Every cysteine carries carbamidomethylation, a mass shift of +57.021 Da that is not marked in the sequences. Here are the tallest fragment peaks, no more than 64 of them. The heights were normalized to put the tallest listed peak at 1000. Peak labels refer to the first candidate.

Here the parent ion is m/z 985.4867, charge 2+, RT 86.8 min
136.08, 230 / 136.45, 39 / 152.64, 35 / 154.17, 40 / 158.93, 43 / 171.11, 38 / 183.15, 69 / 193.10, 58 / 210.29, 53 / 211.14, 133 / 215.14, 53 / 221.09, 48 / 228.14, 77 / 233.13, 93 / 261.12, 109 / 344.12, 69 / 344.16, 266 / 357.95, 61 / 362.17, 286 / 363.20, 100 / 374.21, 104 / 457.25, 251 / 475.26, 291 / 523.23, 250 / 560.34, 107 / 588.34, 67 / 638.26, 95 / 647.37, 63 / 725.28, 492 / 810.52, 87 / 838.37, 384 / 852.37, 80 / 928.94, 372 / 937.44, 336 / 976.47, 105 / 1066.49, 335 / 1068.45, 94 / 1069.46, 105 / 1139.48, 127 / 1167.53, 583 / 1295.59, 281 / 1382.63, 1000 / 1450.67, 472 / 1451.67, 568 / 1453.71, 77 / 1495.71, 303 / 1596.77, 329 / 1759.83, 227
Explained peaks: 363.20 y3 | 523.23 y4 | 638.26 y5 | 725.28 y6 | 838.37 y7 | 937.44 y8 | 1066.49 y9 | 1167.53 y10 | 1295.59 y11 | 1382.63 y12 | 1495.71 y13 | 1596.77 y14 | 1759.83 y15 | 928.94 y16++ | 211.14 b2 | 374.21 b3 | 475.26 b4 | 588.34 b5 | 457.25 b4-H2O | 183.15 a2 | 560.34 a5 | 976.47 precursor-H2O++ | 215.14 int(TL) | 233.13 int(PY-CO) | 261.12 int(PY) | 344.16 int(PYT-H2O) | 362.17 int(PYT) | 136.08 immonium Y
Peptide: IPYTLSQTEVISDCSTR
Confidence in the match: high, 99%
Modified residues: only the fixed ones; Elemental formula: C83H136N22O31S; Calculated monoisotopic mass: 1968.9463 Da; Explained intensity: 76%; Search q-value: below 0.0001; Source protein: G-protein coupled receptor 171 (Gpr171, Q8BG55); Organism: Mus musculus; Precursor neutral mass: 1968.959 Da; Stretches of unproven order: S15-R17

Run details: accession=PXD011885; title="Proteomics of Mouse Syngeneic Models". Sample origin: Mus musculus. Sample details: strain: EL4; tumor type: T cell lymphoma; extract: membrane-enriched fraction. Proteolysis: trypsin. Instrument: Q Exactive, HCD.